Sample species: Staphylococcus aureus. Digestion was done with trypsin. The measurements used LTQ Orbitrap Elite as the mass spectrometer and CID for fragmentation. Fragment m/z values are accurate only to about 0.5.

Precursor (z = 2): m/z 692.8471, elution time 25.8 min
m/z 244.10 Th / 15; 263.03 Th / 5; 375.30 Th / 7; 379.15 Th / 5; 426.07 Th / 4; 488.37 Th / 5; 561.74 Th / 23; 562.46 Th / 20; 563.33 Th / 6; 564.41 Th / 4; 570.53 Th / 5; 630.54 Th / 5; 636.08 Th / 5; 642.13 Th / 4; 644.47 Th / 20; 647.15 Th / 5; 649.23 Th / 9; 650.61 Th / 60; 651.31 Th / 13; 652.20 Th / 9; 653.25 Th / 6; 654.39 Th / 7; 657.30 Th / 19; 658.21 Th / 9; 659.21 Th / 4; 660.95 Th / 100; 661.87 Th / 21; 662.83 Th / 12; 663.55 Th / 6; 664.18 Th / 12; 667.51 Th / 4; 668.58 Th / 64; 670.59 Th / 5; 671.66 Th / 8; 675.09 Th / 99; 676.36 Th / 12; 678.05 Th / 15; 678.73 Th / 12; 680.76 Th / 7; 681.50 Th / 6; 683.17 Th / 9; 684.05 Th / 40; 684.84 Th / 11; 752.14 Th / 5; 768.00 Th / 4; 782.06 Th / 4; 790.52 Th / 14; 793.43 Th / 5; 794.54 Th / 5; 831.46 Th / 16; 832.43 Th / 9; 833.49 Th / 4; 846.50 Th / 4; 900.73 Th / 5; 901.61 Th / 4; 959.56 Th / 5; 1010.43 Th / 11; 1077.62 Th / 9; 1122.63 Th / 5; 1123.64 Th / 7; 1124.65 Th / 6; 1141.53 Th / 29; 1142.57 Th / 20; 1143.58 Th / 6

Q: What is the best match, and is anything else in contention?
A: M[+15.9949]DYKETLLMPK - very high

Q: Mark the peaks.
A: 244.10 = y2; 375.30 = y3; 488.37 = y4; 831.46 = y7; 959.56 = y8; 1122.63 = y9; 561.74 = y9++; 263.03 = b2; 426.07 = b3; 683.17 = b5; 1010.43 = b8; 1141.53 = b9; 1123.64 = b9-H2O; 684.05 = precursor-H2O++; 832.43 = y7 iso1; 1142.57 = b9 iso1

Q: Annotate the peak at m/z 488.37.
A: m/z 488.37 represents y4, namely the last 4 residues (LMPK), charge 1+.

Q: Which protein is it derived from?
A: Isoleucine--tRNA ligase (ileS, P41972), residues 1 to 11 (not unique: other genes encoding it, 1).

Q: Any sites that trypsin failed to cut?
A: Yes; the enzyme missed 1, after K4.